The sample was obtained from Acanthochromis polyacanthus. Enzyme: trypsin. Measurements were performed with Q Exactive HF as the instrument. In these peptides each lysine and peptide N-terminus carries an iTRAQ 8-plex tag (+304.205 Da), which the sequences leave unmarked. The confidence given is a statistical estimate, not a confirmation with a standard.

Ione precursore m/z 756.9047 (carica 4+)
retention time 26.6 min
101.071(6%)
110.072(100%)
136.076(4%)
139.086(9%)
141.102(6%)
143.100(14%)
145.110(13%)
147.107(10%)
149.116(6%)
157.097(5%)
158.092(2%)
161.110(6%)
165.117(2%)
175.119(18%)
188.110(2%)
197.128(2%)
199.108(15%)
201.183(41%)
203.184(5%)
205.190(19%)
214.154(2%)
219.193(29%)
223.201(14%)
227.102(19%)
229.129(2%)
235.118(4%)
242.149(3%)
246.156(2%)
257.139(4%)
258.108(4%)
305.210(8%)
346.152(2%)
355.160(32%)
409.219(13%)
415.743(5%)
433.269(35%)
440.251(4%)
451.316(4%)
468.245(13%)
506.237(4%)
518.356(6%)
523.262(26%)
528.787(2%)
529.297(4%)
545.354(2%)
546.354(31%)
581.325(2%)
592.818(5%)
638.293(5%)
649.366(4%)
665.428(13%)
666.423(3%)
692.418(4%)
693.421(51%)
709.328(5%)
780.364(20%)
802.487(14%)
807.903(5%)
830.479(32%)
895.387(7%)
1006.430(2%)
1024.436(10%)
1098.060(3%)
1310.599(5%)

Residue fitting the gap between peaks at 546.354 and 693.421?
A difference of 147.067 is observed; it matches phenylalanine (F), residue mass 147.068.

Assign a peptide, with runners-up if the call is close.
QLFHPEQLITGKEDAAN[+0.9840]NYAR (strong, 95%)

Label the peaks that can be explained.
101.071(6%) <imm Q>
110.072(100%) <imm H>
136.076(4%) <imm Y>
139.086(9%) <n/a>
141.102(6%) <n/a>
143.100(14%) <n/a>
145.110(13%) <n/a>
147.107(10%) <n/a>
149.116(6%) <n/a>
157.097(5%) <n/a>
158.092(2%) <y(1)-NH3>
161.110(6%) <n/a>
165.117(2%) <n/a>
175.119(18%) <y(1)>
188.110(2%) <n/a>
197.128(2%) <n/a>
199.108(15%) <int. PE-CO>
201.183(41%) <n/a>
203.184(5%) <n/a>
205.190(19%) <n/a>
214.154(2%) <int. QL-CO>
219.193(29%) <n/a>
223.201(14%) <n/a>
227.102(19%) <int. PE>
229.129(2%) <y(2)-NH3>
235.118(4%) <int. HP>
242.149(3%) <int. QL>
246.156(2%) <y(2)>
257.139(4%) <n/a>
258.108(4%) <int. EQ>
305.210(8%) <tag ion>
346.152(2%) <n/a>
355.160(32%) <y(6)²⁺>
409.219(13%) <y(3)>
415.743(5%) <b(4)²⁺>
433.269(35%) <b(1)>
440.251(4%) <n/a>
451.316(4%) <n/a>
468.245(13%) <int. PEQL>
506.237(4%) <y(4)-NH3>
518.356(6%) <a(2)>
523.262(26%) <y(4)>
528.787(2%) <b(6)²⁺>
529.297(4%) <n/a>
545.354(2%) <n/a>
546.354(31%) <b(2)>
581.325(2%) <int. PEQLI>
592.818(5%) <b(7)²⁺>
638.293(5%) <y(5)>
649.366(4%) <b(8)²⁺>
665.428(13%) <a(3)>
666.423(3%) <n/a>
692.418(4%) <n/a>
693.421(51%) <b(3)>
709.328(5%) <y(6)>
780.364(20%) <y(7)>
802.487(14%) <a(4)>
807.903(5%) <y(12)²⁺>
830.479(32%) <b(4)>
895.387(7%) <y(8)>
1006.430(2%) <y(9)-H2O>
1024.436(10%) <y(9)>
1098.060(3%) <y(17)²⁺>
1310.599(5%) <n/a>